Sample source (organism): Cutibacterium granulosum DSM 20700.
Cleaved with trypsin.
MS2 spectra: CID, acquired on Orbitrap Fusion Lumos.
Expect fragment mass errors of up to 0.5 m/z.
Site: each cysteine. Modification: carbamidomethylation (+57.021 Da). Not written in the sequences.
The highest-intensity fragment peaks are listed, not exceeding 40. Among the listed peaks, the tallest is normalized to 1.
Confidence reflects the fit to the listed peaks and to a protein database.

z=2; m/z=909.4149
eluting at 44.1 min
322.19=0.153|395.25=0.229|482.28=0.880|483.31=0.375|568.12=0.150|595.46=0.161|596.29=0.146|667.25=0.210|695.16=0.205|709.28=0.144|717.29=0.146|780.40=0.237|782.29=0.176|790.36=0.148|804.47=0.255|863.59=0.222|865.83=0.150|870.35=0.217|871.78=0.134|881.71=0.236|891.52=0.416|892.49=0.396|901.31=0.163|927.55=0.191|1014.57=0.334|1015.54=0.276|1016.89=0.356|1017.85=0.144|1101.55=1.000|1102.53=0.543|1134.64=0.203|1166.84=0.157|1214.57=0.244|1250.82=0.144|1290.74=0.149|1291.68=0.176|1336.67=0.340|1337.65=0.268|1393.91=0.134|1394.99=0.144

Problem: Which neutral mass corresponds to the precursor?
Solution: The expression (m/z − 1.00728) × 2 evaluates to 1816.815 Da.

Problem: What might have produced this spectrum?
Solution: AQSMDALSSM(ox)ANISGYR
Assignment confidence: 99%

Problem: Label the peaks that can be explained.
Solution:
1101.55 → y10
482.28 → y4
1102.53 → y10 M+1
891.52 → b9
483.31 → y4 M+1
1336.67 → b13
1014.57 → y9
1337.65 → b13 M+1
804.47 → b8
1214.57 → y11
780.40 → y7
395.25 → y3
927.55 → y8
595.46 → y5
717.29 → b7
709.28 → y6

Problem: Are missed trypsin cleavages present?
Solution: It has none.

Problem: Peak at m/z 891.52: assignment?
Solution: The peak at m/z 891.52 comes from b9, that is, the first 9 residues (AQSMDALSS), charge 1+.

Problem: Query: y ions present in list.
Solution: y3, y4, y5, y6, y7, y8, y9, y10 and y11.

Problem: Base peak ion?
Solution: The annotation at m/z 1101.55 is y10, which stands for the last 10 residues (SSMANISGYR), charge 1+.